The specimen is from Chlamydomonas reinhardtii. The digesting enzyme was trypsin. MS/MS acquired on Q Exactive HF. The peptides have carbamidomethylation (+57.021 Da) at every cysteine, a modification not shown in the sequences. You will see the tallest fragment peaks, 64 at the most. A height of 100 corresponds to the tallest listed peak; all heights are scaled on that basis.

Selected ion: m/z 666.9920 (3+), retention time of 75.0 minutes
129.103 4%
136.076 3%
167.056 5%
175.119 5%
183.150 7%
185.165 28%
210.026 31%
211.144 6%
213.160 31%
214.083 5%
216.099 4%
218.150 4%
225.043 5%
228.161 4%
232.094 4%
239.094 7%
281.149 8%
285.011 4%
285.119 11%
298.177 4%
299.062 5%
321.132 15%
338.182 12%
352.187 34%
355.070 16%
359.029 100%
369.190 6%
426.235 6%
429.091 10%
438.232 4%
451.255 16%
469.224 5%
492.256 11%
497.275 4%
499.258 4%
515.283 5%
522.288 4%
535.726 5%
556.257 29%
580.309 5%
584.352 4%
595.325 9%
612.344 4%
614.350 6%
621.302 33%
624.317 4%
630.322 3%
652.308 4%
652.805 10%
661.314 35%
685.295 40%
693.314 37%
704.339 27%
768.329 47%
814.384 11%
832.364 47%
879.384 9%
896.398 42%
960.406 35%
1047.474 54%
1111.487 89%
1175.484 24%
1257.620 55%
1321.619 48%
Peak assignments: 175.119 y1 +R; 469.224 y3 +FM(+15.99); 556.257 y4 +S; 685.295 y5 +E; 1175.484 y9; 693.314 y11²⁺ +PL; 213.160 b2 +VL; 614.350 b7; 492.256 y4-CH4SO; 621.302 y5-CH4SO; 896.398 y7-CH4SO; 535.726 y8-H2O²⁺; 1111.487 y9-CH4SO; 1321.619 y11-CH4SO; 185.165 a2; 661.314 p-NH3³⁺; 214.083 internal-SGS-H2O; 216.099 internal-GSA; 232.094 internal-SGS; 298.177 internal-PLS; 426.235 internal-PLSQ
Proposed peptide: VLVSGSAPLSQQM(+15.99)ESFM(+15.99)R
Assignment confidence: probable, 90%
Modified residues: oxidation on M13 and oxidation on M17
Molecular formula: C84H139N23O29S2
Precursor mass error: -0.4 ppm
Share of listed intensity explained: 43%
Backbone bonds with an ion: 7 of 17
From protein: Long-chain-fatty-acid--CoA ligase (CHLRE_03g182050v5, A8JH58)
Position in protein: 382-399
Neutral mass: 1997.954 Da